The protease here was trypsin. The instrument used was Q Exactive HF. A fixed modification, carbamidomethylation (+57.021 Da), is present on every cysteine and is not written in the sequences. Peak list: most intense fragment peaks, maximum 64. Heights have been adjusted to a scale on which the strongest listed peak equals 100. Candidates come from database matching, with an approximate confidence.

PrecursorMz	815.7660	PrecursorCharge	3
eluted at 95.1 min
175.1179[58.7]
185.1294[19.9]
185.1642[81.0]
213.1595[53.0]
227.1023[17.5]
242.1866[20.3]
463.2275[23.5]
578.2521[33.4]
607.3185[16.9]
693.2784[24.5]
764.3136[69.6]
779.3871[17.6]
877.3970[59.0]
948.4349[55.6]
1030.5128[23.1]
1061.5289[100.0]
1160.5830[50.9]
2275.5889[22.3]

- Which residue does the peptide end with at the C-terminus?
  R, arginine.

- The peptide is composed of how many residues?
  Length: 22 residues.

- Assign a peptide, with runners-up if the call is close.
  LKDSYISVEHLVLALADDSSNR, 0.90

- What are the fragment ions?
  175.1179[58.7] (y1)
185.1294[19.9] (internal LA)
185.1642[81.0] (internal LV-CO)
213.1595[53.0] (internal LV)
227.1023[17.5] (?)
242.1866[20.3] (b2)
463.2275[23.5] (y4)
578.2521[33.4] (y5)
607.3185[16.9] (b5)
693.2784[24.5] (y6)
764.3136[69.6] (y7)
779.3871[17.6] (?)
877.3970[59.0] (y8)
948.4349[55.6] (y9)
1030.5128[23.1] (?)
1061.5289[100.0] (y10)
1160.5830[50.9] (y11)
2275.5889[22.3] (?)

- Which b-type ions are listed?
  b2 and b5.

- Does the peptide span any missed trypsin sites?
  Yes; the enzyme missed 1, after K2.